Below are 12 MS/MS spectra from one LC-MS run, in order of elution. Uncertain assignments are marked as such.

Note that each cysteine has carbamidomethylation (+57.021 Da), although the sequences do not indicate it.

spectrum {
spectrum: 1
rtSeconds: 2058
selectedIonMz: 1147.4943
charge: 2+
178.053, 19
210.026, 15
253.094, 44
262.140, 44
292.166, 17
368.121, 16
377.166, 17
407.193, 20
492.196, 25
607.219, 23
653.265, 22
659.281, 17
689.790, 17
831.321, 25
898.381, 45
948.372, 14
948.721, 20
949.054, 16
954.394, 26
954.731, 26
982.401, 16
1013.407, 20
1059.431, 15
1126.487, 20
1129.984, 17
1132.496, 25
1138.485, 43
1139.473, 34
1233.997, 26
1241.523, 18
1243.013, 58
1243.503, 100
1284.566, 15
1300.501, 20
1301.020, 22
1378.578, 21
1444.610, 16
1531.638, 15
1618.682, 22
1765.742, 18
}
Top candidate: SGGGGGRFSSCGGGGGSFGAGGGFGSR
Match probability: 60%
Precursor neutral mass: 2292.974 Da
Ions assigned:
y16: 1284.566
y17: 1444.610
y18: 1531.638
y19: 1618.682
y20: 1765.742
p-H2O 2+: 1138.485

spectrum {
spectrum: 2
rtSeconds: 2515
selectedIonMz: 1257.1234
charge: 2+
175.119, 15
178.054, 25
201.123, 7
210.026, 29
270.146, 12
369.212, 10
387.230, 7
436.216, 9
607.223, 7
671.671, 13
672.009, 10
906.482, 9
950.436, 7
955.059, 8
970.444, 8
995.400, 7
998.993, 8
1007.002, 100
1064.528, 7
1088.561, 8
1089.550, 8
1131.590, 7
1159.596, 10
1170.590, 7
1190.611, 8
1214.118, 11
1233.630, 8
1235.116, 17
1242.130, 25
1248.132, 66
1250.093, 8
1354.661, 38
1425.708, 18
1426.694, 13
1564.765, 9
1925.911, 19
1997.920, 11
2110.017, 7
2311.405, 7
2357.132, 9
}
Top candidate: ISSVLAGGSCRAPSTYGGGLSVSSSR
Match probability: 90%
Formula: C103H173N33O38S | Theoretical neutral mass: 2512.2340 Da | Taxon: Homo sapiens | Precursor neutral mass: 2512.232 Da
Ions assigned:
y1: 175.119
y4: 436.216
y10: 906.482
y12: 1170.590
y14: 1354.661
y15: 1425.708
b2: 201.123
b4: 387.230
b11: 1088.561
b12: 1159.596
y16-NH3: 1564.765
y20-NH3: 1925.911
y22-NH3: 2110.017
b3-H2O: 270.146
b4-H2O: 369.212
b15-H2O: 1426.694
p-H2O 2+: 1248.132

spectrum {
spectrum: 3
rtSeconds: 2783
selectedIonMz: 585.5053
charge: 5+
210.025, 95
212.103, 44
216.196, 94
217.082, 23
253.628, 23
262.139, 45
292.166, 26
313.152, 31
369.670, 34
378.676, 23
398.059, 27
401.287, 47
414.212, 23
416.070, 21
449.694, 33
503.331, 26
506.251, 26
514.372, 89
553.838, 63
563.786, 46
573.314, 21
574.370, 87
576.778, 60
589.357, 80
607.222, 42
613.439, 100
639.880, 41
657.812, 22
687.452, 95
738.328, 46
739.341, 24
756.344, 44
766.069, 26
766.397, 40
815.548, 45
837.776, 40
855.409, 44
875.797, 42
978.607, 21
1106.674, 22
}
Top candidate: AMPNTLMFRPADGNETAGAYKIAVTKR
Match probability: 90%
Formula: C127H207N37O38S2 | Theoretical neutral mass: 2922.4844 Da | Precursor neutral mass: 2922.490 Da
Ions assigned:
y4: 503.331
y5: 574.370
y6: 687.452
y7: 815.548
y8: 978.607
y10: 1106.674
y10 2+: 553.838
y11 2+: 589.357
y12 2+: 639.880
y21 3+: 766.069
int PNT: 313.152
y21 3+ isotope: 766.397

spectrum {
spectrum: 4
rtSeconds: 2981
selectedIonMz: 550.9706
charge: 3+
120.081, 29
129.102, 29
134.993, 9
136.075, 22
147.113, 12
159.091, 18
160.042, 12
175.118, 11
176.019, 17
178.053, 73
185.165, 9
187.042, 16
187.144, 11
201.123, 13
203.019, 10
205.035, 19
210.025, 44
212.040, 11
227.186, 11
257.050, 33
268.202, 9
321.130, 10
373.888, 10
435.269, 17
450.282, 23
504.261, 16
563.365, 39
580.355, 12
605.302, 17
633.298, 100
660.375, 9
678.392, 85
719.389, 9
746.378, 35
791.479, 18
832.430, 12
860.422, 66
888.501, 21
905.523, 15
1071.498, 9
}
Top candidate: ARFEELNIDLFRK
Match probability: 99%
Formula: C75H119N21O21 | Theoretical neutral mass: 1649.8889 Da | Taxon: Arabidopsis thaliana | Precursor neutral mass: 1649.890 Da
Ions assigned:
y1: 147.113
y3: 450.282
y4: 563.365
y5: 678.392
y6: 791.479
y7: 905.523
b4: 504.261
b5: 633.298
b6: 746.378
b7: 860.422
y1-H2O: 129.102
y5-H2O: 660.375
y7-NH3: 888.501
b9-NH3: 1071.498
a5: 605.302
a7: 832.430
imm F: 120.081

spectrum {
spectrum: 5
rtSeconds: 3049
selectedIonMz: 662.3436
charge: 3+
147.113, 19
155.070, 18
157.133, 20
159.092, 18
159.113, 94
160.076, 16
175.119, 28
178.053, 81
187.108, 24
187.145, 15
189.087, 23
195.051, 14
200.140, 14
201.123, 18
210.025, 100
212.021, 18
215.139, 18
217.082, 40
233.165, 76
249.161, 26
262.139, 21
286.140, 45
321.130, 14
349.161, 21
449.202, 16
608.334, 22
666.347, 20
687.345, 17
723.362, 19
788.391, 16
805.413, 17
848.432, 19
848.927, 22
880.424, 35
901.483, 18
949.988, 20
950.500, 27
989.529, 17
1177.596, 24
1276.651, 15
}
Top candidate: FLDGIYVSEKSKIVEEE
Match probability: 60%
Precursor neutral mass: 1984.009 Da
Ions assigned:
y10: 1177.596
y11: 1276.651
y14 2+: 805.413
a2: 233.165

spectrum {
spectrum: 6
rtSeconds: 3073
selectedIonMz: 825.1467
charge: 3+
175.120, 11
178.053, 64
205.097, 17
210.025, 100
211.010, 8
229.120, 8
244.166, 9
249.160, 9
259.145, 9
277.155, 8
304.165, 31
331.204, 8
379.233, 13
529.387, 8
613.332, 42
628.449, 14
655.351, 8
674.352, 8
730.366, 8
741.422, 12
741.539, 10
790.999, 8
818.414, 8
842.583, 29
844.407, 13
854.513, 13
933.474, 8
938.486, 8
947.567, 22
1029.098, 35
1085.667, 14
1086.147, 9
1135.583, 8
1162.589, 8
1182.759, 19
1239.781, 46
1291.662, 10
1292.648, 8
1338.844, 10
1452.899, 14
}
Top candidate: FGVIYGGAQKNVGPSGVTIVIIRK
Match probability: 99%
Formula: C114H189N31O30 | Theoretical neutral mass: 2472.4217 Da | Precursor neutral mass: 2472.418 Da
Ions assigned:
y4: 529.387
y5: 628.449
y6: 741.539
y7: 842.583
y11: 1182.759
y12: 1239.781
y13: 1338.844
y14: 1452.899
y15 2+: 790.999
y19 2+: 947.567
y20 2+: 1029.098
b2: 205.097
b3: 304.165
b11: 1135.583
b13: 1291.662
int IY-CO: 249.160
int IY: 277.155

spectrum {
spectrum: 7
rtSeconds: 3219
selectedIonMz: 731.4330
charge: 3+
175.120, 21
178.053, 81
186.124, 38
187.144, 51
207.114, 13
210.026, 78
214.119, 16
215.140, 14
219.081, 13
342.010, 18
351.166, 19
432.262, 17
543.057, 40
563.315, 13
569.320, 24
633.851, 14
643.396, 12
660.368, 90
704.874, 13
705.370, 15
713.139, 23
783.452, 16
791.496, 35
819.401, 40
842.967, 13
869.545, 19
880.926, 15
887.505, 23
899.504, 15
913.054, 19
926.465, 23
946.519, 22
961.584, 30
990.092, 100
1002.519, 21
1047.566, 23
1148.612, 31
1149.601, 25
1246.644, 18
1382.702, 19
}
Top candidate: NVGPSGVTIVIIRKDLIGNAR
Match probability: 90%
Formula: C96H170N30O28 | Theoretical neutral mass: 2191.2801 Da | Precursor neutral mass: 2191.277 Da
Ions assigned:
y1: 175.120
y6: 643.396
y14 2+: 791.496
y16 2+: 869.545
y17 2+: 913.054
y18 2+: 961.584
y19 2+: 990.092
b2: 214.119
b4-NH3: 351.166
a2: 186.124

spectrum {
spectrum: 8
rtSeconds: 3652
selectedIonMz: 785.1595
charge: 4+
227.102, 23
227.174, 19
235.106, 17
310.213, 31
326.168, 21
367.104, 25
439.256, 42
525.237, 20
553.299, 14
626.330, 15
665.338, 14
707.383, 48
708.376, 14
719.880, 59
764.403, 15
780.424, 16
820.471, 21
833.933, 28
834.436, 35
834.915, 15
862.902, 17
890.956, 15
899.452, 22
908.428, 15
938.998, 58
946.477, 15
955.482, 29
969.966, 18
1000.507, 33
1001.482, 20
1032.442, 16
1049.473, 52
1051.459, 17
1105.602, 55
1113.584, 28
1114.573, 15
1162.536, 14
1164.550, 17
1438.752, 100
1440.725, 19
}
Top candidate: YAIICQENGLVPIVEPEVLTDGSHDIKK
Match probability: 90%
Formula: C139H225N35O45S | Theoretical neutral mass: 3136.6115 Da | Taxon: Arabidopsis thaliana | Precursor neutral mass: 3136.609 Da
Ions assigned:
y8: 899.452
y9: 1000.507
y10: 1113.584
y13: 1438.752
y13 2+: 719.880
y15 2+: 833.933
y17 2+: 938.998
y17 3+: 626.330
b2: 235.106
b9: 1049.473
b10: 1162.536
b9-NH3: 1032.442
int EP: 227.102
int II: 227.174
int LVP: 310.213
int VEP: 326.168
int PIVE: 439.256
y15 2+ isotope: 834.436

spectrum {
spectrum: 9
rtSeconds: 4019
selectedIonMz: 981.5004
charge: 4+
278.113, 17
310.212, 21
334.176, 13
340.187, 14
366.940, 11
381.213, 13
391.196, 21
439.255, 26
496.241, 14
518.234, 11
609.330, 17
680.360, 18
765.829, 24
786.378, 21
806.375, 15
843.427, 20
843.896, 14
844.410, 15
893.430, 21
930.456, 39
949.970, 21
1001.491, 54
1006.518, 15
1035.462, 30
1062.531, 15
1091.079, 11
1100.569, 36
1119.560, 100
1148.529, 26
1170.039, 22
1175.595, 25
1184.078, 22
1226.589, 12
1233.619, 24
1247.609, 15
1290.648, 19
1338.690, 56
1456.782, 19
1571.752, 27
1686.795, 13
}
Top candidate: YAVICQENGLVPIVEPEILVDGSHDIQKCAAVTER
Match probability: 90%
Formula: C170H276N46O56S2 | Theoretical neutral mass: 3921.9605 Da | Precursor neutral mass: 3921.972 Da
Ions assigned:
y7: 806.375
y9: 1062.531
y11: 1290.648
y14: 1571.752
y14 2+: 786.378
y15: 1686.795
y15 2+: 843.896
y16 2+: 893.430
y17 2+: 949.970
y18 2+: 1006.518
y20 2+: 1119.560
y21 2+: 1184.078
y22 2+: 1233.619
y24 2+: 1338.690
b3: 334.176
b9: 1035.462
b10: 1148.529
b11: 1247.609
int LVP: 310.212
int PEI: 340.187
int PIVE: 439.255

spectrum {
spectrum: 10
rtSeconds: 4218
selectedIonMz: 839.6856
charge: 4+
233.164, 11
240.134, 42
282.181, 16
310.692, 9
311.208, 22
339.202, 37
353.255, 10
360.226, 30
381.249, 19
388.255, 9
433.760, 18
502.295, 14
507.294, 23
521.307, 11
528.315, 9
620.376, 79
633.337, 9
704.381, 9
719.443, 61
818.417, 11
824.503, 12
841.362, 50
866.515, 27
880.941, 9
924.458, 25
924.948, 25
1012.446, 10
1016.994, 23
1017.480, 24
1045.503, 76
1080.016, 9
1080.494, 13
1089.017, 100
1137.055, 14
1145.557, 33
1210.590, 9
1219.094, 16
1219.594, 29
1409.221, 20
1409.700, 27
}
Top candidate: TVPAAVPAIVFLSGGQSEEEATRNLNAMNQLK
Match probability: 90%
Formula: C145H239N41O48S | Theoretical neutral mass: 3354.7242 Da | Precursor neutral mass: 3354.713 Da
Ions assigned:
y3: 388.255
y4: 502.295
y5: 633.337
y6: 704.381
y7: 818.417
y15 2+: 880.941
y16 2+: 924.458
y18 2+: 1016.994
y19 2+: 1045.503
y20 2+: 1089.017
y21 2+: 1145.557
y22 2+: 1219.094
y26 2+: 1409.221
y20-H2O 2+: 1080.016
y20-NH3 2+: 1080.494
y21-NH3 2+: 1137.055
y22-NH3 2+: 1210.590
b6-H2O: 521.307
int PAA: 240.134
int PAI: 282.181
int VPAA: 339.202
int IVF: 360.226
int VPAI: 381.249
int PAAVPA: 507.294
int PAIVF: 528.315
y22 2+ isotope: 1219.594

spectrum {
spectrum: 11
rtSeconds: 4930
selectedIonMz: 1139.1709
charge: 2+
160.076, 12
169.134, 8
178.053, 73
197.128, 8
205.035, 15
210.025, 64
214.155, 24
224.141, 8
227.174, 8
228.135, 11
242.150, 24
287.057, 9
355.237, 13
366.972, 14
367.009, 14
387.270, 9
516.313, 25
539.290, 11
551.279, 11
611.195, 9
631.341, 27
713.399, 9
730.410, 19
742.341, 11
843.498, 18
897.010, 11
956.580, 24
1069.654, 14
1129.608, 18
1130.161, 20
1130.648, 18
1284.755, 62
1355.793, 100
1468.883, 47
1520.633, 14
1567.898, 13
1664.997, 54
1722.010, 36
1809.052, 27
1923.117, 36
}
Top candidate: QLINSGPVIASQLLLVDEVIR
Match probability: 90%
Formula: C102H177N27O31 | Theoretical neutral mass: 2276.3104 Da | Precursor neutral mass: 2276.327 Da
Ions assigned:
y3: 387.270
y4: 516.313
y5: 631.341
y6: 730.410
y7: 843.498
y8: 956.580
y9: 1069.654
y11: 1284.755
y12: 1355.793
y13: 1468.883
y15: 1664.997
y16: 1722.010
y17: 1809.052
y18: 1923.117
b2: 242.150
b3: 355.237
b2-H2O: 224.141
b5-NH3: 539.290
a2: 214.155
p-H2O 2+: 1130.161
p-NH3 2+: 1130.648
int PV-CO: 169.134
int PV: 197.128
int LI: 227.174
int IN: 228.135

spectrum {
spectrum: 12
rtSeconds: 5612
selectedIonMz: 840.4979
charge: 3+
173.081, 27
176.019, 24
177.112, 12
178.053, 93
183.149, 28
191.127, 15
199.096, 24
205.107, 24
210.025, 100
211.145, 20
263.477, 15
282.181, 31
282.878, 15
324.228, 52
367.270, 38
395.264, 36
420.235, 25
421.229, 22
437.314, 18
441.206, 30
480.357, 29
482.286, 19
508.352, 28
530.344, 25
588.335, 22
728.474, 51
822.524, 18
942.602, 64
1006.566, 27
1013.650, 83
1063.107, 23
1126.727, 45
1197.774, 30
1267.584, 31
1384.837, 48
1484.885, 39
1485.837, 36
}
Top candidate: APLLIIAEDVTGEALATLVVNKLR
Match probability: 90%
Formula: C114H199N29O34 | Theoretical neutral mass: 2518.4734 Da | Precursor neutral mass: 2518.472 Da
Ions assigned:
y4: 530.344
y6: 728.474
y8: 942.602
y9: 1013.650
y10: 1126.727
y11: 1197.774
y14: 1484.885
y19 2+: 1006.566
y20 2+: 1063.107
b3: 282.181
b4: 395.264
b5: 508.352
a4: 367.270
a5: 480.357
int PLL: 324.228
int PLLI: 437.314

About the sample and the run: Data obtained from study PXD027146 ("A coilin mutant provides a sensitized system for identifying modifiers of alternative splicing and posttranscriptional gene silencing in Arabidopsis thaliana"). The analysed material came from Arabidopsis thaliana. Sample details: strain: Col-0; material: seedlings; time: 2 weeks old. For digestion, trypsin was used. Which instrument and fragmentation? Q Exactive and HCD.